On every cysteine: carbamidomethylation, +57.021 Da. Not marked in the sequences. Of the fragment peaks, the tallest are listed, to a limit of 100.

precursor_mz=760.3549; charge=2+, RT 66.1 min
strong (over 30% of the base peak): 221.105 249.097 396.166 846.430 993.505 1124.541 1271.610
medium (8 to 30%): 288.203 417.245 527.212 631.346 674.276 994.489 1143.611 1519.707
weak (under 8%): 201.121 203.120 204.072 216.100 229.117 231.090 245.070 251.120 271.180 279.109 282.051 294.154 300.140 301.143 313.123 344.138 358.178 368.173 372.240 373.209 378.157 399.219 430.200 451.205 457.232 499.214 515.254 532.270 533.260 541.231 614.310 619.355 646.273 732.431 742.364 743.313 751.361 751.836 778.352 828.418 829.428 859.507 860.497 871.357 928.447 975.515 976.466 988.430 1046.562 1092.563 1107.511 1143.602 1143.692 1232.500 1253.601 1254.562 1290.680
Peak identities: a2 at 221.105, b2-H2O at 231.090, b2 at 249.097, y2-NH3 at 271.180, y2 at 288.203, a3 at 368.173, b3-H2O at 378.157, b3 at 396.166, y3 at 417.245, VDEL internal at 457.232, a4 at 499.214, y4-NH3 at 515.254, b4 at 527.212, y4 at 532.270, y5-NH3 at 614.310, y5 at 631.346, b5 at 674.276, y6-NH3 at 742.364, parent-NH3^2 at 751.836, y7-H2O at 828.418, y7 at 846.430, b7-H2O at 871.357, y8-NH3 at 976.466, b8 at 988.430, y8 at 993.505, y9-NH3 at 1107.511, y9 at 1124.541, b10 at 1232.500, y10-H2O at 1253.601, y10-NH3 at 1254.562, y10 at 1271.610, parent at 1519.707
Possible sequences:
1. [Gln->pyro-Glu]-QHFMFSQVDELR (0.99)
Mods: cyclisation to pyroglutamate on the N-terminus | Formula: C68H98N18O20S | Calculated mass: 1518.6925 Da | Matched intensity: 83% | Bonds covered: 8 of 11 | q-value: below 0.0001 | Protein: unspecific monooxygenase (LOC110489891, A0A8C7VI77) | Neutral mass: 1518.695 Da

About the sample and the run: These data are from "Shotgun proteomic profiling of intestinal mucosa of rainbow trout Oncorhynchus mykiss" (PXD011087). The biological material was derived from Oncorhynchus mykiss. Experimental condition: material: posterior intestinal mucosa; treatment: Yersinia ruckeri biotype 2 (A7959-11) bath exposure; time: 3 days post exposure; extract: FASP tryptic digest. Enzyme: trypsin. Acquired on TripleTOF 5600.